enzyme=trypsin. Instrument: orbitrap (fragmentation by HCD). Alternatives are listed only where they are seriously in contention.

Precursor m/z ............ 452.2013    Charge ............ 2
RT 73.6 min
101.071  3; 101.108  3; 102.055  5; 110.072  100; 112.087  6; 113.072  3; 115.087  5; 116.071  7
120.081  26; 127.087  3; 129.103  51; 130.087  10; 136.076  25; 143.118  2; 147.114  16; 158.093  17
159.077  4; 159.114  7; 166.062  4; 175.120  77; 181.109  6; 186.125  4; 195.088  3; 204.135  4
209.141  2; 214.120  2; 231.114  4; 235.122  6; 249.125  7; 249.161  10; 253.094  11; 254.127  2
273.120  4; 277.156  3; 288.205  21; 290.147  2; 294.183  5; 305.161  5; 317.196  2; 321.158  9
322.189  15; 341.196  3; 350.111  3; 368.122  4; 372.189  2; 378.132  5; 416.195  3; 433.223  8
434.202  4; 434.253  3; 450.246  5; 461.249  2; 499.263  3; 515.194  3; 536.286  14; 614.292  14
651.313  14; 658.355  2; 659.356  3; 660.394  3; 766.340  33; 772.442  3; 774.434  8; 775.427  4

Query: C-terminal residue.
R = arginine.

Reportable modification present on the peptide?
No, none.

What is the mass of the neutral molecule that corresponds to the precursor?
By the relation M = (m/z − 1.00728) × 2, M is 902.388 Da.

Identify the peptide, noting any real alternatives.
HDDFVDR
How sure: 0.99

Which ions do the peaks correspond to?
175.120 (y1), 290.147 (y2), 536.286 (y4), 651.313 (y5), 766.340 (y6), 253.094 (b2), 368.122 (b3), 515.194 (b4), 158.093 (y1-NH3), 273.120 (y2-NH3), 372.189 (y3-NH3), 350.111 (b3-H2O), 378.132 (DDF internal), 110.072 (imm(H)), 112.087 (imm(R-NH3)), 120.081 (imm(F))

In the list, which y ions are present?
y1, y2, y4, y5 and y6.